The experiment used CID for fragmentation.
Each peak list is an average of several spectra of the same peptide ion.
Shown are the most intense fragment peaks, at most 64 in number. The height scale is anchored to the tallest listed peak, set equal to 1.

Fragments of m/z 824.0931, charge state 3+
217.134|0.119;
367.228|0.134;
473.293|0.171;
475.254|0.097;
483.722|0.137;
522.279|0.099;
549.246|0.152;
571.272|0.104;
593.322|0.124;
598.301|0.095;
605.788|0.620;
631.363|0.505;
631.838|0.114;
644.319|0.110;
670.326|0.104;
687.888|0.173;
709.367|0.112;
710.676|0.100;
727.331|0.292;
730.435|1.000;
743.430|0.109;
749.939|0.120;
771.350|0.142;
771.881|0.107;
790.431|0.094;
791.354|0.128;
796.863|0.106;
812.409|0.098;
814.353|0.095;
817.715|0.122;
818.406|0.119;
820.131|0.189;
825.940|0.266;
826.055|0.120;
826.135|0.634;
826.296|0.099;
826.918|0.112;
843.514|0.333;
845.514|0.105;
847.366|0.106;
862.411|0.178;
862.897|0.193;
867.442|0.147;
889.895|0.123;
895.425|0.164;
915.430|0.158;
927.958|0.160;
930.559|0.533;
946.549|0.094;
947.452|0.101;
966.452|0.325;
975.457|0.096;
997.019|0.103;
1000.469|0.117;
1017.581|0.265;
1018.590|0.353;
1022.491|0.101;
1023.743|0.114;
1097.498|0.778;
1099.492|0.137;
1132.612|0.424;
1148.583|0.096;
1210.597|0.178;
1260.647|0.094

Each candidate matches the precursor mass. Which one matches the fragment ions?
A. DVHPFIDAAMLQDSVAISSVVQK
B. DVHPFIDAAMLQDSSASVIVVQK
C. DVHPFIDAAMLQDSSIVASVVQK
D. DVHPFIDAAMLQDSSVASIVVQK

C

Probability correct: 0.99
Annotated peaks: 473.293 is y4 | 483.722 is b9^2+ | 549.246 is b10^2+ | 605.788 is b11^2+ | 631.363 is y6 | 709.367 is b6 | 727.331 is b13^2+ | 730.435 is y7 | 814.353 is b15^2+ | 818.406 is precursor-NH3^3+ | 843.514 is y8 | 862.411 is b16-NH3^2+ | 895.425 is b8 | 930.559 is y9 | 947.452 is b18-NH3^2+ | 966.452 is b9 | 1017.581 is y10 | 1097.498 is b10 | 1132.612 is y11 | 1210.597 is b11 | 1260.647 is y12